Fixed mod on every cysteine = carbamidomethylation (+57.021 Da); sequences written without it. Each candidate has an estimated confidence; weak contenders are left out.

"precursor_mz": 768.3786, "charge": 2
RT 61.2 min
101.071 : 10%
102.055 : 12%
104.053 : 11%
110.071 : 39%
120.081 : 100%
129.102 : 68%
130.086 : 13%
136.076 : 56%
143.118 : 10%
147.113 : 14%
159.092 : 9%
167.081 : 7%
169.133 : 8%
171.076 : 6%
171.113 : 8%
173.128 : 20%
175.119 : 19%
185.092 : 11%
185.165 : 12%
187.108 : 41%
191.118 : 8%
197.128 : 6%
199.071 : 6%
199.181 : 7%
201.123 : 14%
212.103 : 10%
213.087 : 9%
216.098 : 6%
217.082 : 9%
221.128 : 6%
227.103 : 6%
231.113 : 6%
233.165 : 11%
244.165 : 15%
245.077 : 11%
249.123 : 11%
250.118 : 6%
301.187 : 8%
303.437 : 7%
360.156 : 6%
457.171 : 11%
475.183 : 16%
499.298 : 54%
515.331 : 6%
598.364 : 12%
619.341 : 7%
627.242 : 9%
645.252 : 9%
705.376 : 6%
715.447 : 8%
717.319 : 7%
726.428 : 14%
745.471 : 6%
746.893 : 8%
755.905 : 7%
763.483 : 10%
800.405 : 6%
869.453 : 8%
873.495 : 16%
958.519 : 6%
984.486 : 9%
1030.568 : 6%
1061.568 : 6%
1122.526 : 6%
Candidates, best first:
- (-17.03)-QFTDSTFQVPVQR	99%
Modifications: cyclisation to pyroglutamate on the N-terminus
Monoisotopic mass: 1534.7416 Da
Share of listed intensity explained: 31%
Bonds covered: 7 of 12
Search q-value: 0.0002
Measured neutral mass: 1534.743 Da
Residues whose order the peaks leave open: Q1-T3, S5-T6, P10-Q12
Fragment ions:
175.119,y1
499.298,y4
598.364,y5
726.428,y6
873.495,y7
1061.568,y9
360.156,b3
475.183,b4
457.171,b4-H2O
645.252,b6-H2O
231.113,a2
101.071,imm. Q
120.081,imm. F

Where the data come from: The digesting enzyme was trypsin. Data were collected on Q Exactive HF-X.